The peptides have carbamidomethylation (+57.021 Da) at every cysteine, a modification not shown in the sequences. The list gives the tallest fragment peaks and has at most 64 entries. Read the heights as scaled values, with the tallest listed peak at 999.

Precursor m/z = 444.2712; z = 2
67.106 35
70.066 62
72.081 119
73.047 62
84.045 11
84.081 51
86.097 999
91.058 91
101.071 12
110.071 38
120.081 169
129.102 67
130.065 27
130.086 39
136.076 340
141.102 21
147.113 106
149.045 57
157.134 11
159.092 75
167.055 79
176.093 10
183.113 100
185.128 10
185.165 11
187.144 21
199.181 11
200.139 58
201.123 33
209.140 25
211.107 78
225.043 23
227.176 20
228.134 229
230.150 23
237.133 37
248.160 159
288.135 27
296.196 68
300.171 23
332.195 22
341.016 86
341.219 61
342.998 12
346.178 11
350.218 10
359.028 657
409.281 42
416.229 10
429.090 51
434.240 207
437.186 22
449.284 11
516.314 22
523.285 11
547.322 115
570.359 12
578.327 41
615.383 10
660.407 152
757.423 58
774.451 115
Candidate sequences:
1) LNLLWTK (confidence 0.99)
Elemental formula: C43H70N10O10
Error: +0.2 ppm
Intensity explained: 52%
Cleavages seen: 6 of 6
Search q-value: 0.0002
Source protein: Alpha-2-macroglobulin receptor-associated protein (NEZAVI_LOCUS9666, A0A9P0HDL6)
Species: Nezara viridula
Neutral mass: 886.528 Da
Order not fixed by the main ion series: none
Identified fragments: 84.081 [K-NH3 immonium]; 86.097 [L/I immonium]; 129.102 [y1-H2O]; 130.086 [y1-NH3]; 147.113 [y1]; 159.092 [W immonium]; 199.181 [int(LL-CO)]; 200.139 [a2]; 211.107 [b2-NH3]; 227.176 [int(LL)]; 228.134 [b2]; 230.150 [y2-H2O]; 248.160 [y2]; 288.135 [int(WT)]; 300.171 [int(LW)]; 341.219 [b3]; 416.229 [y3-H2O]; 434.240 [y3]; 547.322 [y4]; 660.407 [y5]; 757.423 [y6-NH3]; 774.451 [y6]

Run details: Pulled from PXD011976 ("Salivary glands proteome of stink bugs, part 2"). Species: Nezara viridula. Recorded for this sample: material: salivary glands; sex and stage: mature female; extract: soluble protein extract, trypsin digest. Digested with trypsin. Acquired on Q Exactive Plus.